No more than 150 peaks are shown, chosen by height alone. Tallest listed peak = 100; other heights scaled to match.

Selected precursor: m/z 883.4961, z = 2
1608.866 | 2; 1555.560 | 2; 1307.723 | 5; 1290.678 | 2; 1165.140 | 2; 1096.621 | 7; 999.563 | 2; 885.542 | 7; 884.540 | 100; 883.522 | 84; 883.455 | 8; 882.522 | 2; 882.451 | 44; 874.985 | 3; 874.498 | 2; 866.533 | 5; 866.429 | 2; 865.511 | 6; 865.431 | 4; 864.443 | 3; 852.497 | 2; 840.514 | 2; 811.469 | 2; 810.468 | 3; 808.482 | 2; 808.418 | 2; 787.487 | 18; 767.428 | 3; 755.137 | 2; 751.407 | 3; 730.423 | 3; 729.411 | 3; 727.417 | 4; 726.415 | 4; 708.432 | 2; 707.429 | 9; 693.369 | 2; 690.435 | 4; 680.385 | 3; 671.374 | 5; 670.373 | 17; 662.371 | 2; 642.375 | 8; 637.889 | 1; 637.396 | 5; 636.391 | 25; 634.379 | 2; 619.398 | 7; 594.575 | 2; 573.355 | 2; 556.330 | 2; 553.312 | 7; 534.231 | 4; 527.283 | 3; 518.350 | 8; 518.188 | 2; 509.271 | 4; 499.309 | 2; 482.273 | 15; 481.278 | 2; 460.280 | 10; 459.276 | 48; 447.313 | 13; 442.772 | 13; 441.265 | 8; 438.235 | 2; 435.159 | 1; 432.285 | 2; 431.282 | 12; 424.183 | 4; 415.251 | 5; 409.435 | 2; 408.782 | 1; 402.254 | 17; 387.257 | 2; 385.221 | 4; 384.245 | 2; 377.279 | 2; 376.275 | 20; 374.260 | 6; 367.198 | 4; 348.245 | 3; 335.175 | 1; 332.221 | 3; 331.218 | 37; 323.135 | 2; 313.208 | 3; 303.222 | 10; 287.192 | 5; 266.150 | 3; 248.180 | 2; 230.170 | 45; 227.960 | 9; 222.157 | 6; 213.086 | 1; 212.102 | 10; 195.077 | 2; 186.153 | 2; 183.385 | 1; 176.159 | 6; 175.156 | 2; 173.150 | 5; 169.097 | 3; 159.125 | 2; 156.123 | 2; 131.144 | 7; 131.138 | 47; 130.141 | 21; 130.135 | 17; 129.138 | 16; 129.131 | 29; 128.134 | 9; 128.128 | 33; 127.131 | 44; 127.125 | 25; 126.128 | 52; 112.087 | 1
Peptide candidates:
1) [TMT6plex]-TQPNPDPPATAAK[TMT6plex] [very strong, 99%]
Mods: a TMT 6/10/11-plex tag on the N-terminus and a TMT 6/10/11-plex tag on K13; Elemental formula: C72[13C]8H130N18[15N]2O24; Calculated mass: 1764.9776 Da; Error: +0.0 ppm; Share of listed intensity explained: 58%; Bonds covered: 12 of 12; Species: Drosophila melanogaster; Measured neutral mass: 1764.978 Da
Annotation: 126.128: reporter; 459.276: b2; 131.138: reporter; 230.170: intact tag; 127.131: reporter; 331.218: b1; 128.128: reporter; 129.131: reporter; 127.125: reporter; 130.141: reporter; 376.275: y1; 787.487: y6; 130.135: reporter; 670.373: b4; 129.138: reporter; 442.772: y7++; 447.313: y2; 431.282: a2; 212.102: int PN; 460.280: b2 isotope; 303.222: a1; 128.134: reporter; 441.265: b2-H2O; 642.375: a4; 518.350: y3; 131.144: reporter; 1096.621: y9; 619.398: y4; 1307.723: y11; 866.533: y7-H2O; 671.374: b4 isotope; 690.435: y5; 865.431: b6-NH3; 367.198: int PPAT; 424.183: int PNPD; 509.271: int PPATAA; 767.428: b5; 332.221: b1 isotope; 874.985: precursor-NH3++; 864.443: b6-H2O; 169.097: int PA; 266.150: int PPA; 377.279: y1 isotope; 866.429: b6-NH3 isotope; 874.498: precursor-H2O++; 999.563: y8; 556.330: b3; 438.235: int PPATA; 1290.678: y11-NH3; 432.285: a2 isotope; 213.086: int PD

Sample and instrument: Species: Drosophila melanogaster. The sample: material: embryos; time: 18-24 h after egg laying; extract: anti-HA immunoprecipitation; mixed conditions: BRWD3-HA IP and Oregon-R control IP, 3 replicates each. The sample was digested using trypsin. Acquired on Orbitrap Fusion with HCD.